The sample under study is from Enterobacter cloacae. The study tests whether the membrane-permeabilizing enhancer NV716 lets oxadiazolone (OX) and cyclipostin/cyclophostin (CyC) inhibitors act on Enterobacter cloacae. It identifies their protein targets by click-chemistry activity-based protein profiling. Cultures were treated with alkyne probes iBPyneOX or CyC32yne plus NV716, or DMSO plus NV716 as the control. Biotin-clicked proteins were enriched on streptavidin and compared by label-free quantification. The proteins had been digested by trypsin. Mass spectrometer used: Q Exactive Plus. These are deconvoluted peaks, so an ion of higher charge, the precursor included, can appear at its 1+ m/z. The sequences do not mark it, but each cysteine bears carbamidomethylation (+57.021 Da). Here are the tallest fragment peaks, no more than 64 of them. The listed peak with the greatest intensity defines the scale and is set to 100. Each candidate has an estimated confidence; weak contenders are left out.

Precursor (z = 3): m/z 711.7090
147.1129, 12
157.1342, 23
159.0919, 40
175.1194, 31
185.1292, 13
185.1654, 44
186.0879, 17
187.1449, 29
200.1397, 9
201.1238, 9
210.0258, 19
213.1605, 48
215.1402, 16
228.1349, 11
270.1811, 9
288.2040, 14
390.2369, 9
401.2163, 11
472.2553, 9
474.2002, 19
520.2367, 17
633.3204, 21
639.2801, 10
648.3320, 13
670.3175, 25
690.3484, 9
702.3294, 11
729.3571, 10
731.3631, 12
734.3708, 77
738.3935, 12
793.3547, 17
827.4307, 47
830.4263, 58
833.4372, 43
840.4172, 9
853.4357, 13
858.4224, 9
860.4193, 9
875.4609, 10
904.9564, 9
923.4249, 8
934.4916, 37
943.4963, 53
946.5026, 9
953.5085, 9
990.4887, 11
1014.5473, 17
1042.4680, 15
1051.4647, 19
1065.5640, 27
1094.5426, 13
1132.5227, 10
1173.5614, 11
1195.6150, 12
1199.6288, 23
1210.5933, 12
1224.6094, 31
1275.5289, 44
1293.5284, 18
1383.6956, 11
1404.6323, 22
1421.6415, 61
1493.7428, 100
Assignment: KASIDESVLANATVTITEDR 99%
Monoisotopic mass: 2132.0961 Da; Precursor error: +4.3 ppm; Matched intensity: 26%; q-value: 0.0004; Taxon: Enterobacter cloacae; Neutral mass: 2132.105 Da; Order not fixed by the main ion series: K1-A2, S3-S7, N11-A12, T17-D19
Fragment matches: y1 (175.1194); b2 (200.1397); b9++ (472.2553); y4 (520.2367); y5 (633.3204); b7 (731.3631); y6 (734.3708); b8 (830.4263); y7 (833.4372); y16-H2O++ (858.4224); y8 (934.4916); b10 (1014.5473); b12 (1199.6288)